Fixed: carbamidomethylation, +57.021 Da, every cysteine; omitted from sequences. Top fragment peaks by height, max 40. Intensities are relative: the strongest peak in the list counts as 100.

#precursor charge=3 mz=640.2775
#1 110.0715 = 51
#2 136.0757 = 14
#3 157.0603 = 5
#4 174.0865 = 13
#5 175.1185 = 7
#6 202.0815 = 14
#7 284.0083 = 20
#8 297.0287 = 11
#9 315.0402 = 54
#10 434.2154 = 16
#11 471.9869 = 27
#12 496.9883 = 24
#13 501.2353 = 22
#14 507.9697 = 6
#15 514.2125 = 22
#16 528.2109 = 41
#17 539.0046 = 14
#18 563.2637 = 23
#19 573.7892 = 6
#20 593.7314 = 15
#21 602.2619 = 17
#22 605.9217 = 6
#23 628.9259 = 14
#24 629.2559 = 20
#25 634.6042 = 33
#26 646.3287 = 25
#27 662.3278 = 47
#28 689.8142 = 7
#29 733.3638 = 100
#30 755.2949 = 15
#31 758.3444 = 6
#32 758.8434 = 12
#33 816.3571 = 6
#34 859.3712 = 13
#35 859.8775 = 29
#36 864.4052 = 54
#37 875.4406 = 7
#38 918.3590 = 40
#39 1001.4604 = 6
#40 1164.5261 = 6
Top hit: NSSDHDVYHMAVEMQR (confidence 99%)
Modifications: none
Elemental formula: C78H119N25O28S2
Error: +0.5 ppm
Source protein: Bromodomain-containing protein 8 (BRD8, Q9H0E9)
Position in protein: 787-802
Residues the ladder does not order: S3-D4, D6-V7, M14-Q15
Peak annotations:
175.1185: y1 +R
434.2154: y3 +MQ
563.2637: y4 +E
662.3278: y5 +V
733.3638: y6 +A
864.4052: y7 +M
1001.4604: y8 +H
501.2353: y8^2+
1164.5261: y9 +Y
689.8142: y11^2+ +DV
758.3444: y12^2+ +H
859.3712: y14^2+ +SD
602.2619: y15^3+ +S
202.0815: b2 +NS
755.2949: b7
918.3590: b8 +Y
528.2109: b9^2+ +H
593.7314: b10^2+ +M
629.2559: b11^2+ +A
174.0865: a2
634.6042: parent-17^3+
110.0715: immonium H
136.0757: immonium Y

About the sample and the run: Organism of origin: Homo sapiens. Ion dissociation was performed by HCD.